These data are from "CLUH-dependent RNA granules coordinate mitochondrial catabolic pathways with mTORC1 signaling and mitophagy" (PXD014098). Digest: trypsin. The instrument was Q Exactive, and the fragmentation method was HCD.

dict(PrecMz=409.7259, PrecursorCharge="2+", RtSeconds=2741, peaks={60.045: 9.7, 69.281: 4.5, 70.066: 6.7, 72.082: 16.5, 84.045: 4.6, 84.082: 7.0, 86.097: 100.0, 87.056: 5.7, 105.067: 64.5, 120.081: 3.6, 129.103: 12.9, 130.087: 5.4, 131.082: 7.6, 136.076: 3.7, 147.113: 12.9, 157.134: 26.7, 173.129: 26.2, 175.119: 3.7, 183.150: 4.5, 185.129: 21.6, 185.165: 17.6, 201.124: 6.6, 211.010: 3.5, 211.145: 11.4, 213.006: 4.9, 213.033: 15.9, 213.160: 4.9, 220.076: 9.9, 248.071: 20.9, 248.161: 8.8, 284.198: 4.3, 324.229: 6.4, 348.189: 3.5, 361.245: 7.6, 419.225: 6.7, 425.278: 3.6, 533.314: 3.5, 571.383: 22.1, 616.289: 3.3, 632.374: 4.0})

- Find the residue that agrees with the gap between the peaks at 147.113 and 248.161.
  Gap 101.048: threonine (T), residue mass 101.048.

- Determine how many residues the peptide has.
  It has 7 residues.

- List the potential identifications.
  SC[+57.0215]PLLTK (95%)

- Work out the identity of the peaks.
  86.097 -> imm L/I; 571.383 -> y5; 248.071 -> b2; 129.103 -> y1-H2O; 147.113 -> y1; 220.076 -> a2; 60.045 -> a1; 248.161 -> y2; 361.245 -> y3; 84.082 -> imm K-NH3; 70.066 -> imm P; 324.229 -> PLL internal; 130.087 -> y1-NH3; 425.278 -> PLLT internal

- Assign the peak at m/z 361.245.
  The peak at m/z 361.245 comes from y3, that is, the last 3 residues (LTK), charge 1+.

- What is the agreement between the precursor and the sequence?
  The theoretical m/z is 409.7257, which gives an error of +0.6 ppm.

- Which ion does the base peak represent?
  The peak at m/z 86.097 is the ion imm L/I, which here means the immonium ion of leucine or isoleucine.